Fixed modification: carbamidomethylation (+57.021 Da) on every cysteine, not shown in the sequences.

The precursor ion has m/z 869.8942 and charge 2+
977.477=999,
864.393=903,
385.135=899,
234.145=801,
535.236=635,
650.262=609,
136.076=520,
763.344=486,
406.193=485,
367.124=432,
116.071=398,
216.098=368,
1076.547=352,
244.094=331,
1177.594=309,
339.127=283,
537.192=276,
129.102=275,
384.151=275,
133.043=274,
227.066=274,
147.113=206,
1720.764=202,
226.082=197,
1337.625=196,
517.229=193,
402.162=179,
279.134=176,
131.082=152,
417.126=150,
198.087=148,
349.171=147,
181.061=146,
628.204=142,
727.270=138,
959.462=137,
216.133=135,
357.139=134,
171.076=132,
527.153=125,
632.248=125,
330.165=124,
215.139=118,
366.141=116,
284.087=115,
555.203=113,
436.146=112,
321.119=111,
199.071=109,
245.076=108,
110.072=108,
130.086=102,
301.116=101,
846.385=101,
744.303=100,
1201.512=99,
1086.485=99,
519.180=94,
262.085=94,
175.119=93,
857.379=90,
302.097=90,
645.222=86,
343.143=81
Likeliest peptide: QDGTCTVLTLDEGDSK, probability 0.99
PTMs: only the fixed ones
Theoretical neutral mass: 1737.7727 Da
Error: +0.7 ppm
Observed mass: 1737.774 Da
Stretches of unproven order: Q1-D2
Peak labels:
| m/z | ion |
|---|---|
| 977.48 | y9+ |
| 864.39 | y8+ |
| 385.14 | b4-NH3+ |
| 234.15 | y2+ |
| 535.24 | y5+ |
| 650.26 | y6+ |
| 763.34 | y7+ |
| 406.19 | y4+ |
| 216.10 | a2+ |
| 1076.55 | y10+ |
| 244.09 | b2+ |
| 1177.59 | y11+ |
| 129.10 | y1-H2O+ |
| 384.15 | b4-H2O+ |
| 133.04 | immonium C(cam) |
| 227.07 | b2-NH3+ |
| 147.11 | y1+ |
| 226.08 | b2-H2O+ |
| 1337.63 | y12+ |
| 517.23 | y5-H2O+ |
| 402.16 | b4+ |
| 417.13 | int(DEGD) |
| 349.17 | y3+ |
| 959.46 | y9-H2O+ |
| 216.13 | y2-H2O+ |
| 632.25 | y6-H2O+ |
| 330.17 | int(TLD) |
| 215.14 | int(LT) |
| 284.09 | b3-NH3+ |
| 245.08 | int(DE) |
| 130.09 | y1-NH3+ |
| 301.12 | b3+ |
| 846.39 | y8-H2O+ |
| 744.30 | b7-H2O+ |
| 262.09 | int(TC) |
| 857.38 | b8-H2O+ |
| 302.10 | int(DEG) |

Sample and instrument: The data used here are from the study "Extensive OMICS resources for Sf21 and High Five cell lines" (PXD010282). Species listed for the study: Spodoptera frugiperda and Trichoplusia ni. Conditions of this sample: strain: Sf21; material: cells; extract: tryptic peptides, high pH reversed-phase prefractionated; method: MaxQuant Andromeda peak list, HCD FTMS. Protein cleavage by trypsin. Peaks come from MaxQuant's processed lists, in which most multiply charged fragments are given as 1+.